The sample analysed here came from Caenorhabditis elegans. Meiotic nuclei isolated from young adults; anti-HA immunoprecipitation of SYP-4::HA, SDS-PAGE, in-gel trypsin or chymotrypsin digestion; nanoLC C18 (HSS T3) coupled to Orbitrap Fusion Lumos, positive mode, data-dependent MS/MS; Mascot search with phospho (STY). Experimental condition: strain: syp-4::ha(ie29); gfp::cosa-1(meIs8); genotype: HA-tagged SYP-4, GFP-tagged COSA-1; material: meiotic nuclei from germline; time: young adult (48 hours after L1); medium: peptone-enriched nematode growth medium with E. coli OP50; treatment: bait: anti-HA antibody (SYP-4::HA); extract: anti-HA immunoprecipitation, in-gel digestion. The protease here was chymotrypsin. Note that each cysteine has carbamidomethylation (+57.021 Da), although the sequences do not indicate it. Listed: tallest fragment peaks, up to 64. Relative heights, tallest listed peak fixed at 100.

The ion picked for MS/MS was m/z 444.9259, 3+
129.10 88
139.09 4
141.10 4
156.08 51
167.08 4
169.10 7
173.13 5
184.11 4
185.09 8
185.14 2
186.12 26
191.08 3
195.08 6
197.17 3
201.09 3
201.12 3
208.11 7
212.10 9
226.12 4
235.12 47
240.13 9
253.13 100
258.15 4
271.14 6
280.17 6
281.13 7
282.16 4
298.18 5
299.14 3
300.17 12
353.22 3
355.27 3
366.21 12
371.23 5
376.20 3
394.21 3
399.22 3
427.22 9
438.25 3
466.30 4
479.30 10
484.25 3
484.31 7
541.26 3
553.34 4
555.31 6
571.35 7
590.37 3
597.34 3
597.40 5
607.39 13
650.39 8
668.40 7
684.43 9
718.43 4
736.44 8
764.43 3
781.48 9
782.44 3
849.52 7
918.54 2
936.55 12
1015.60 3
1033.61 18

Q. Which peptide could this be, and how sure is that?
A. GKNPSLEKLLPH
Probability correct: 99%

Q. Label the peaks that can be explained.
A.
ion	m/z
y2	253.13
y1	156.08
y2-H2O	235.12
b2	186.12
y9	1033.61
y5	607.39
y3	366.21
b3	300.17
y8	936.55
y4	479.30
int. NP	212.10
int. EK-H2O	240.13
int. PSLE	427.22
int. PS	185.09
y6	736.44
int. LEKL	484.31
int. NPS-H2O	281.13
int. PSLEKL	668.40
y7	849.52
b2-NH3	169.10
int. PSLEK	555.31
int. PSL-H2O	280.17
int. LEK	371.23
int. SL-CO	173.13
int. PSL	298.18
int. PS-H2O	167.08
y6-H2O	718.43
b3-H2O	282.16
int. NP-CO	184.11
int. EK	258.15
int. LEK-H2O	353.22
y5-NH3	590.37
int. SL	201.12
int. KLL	355.27
int. NPS	299.14
y9-H2O	1015.60
b6	597.34
b5	484.25
y8-H2O	918.54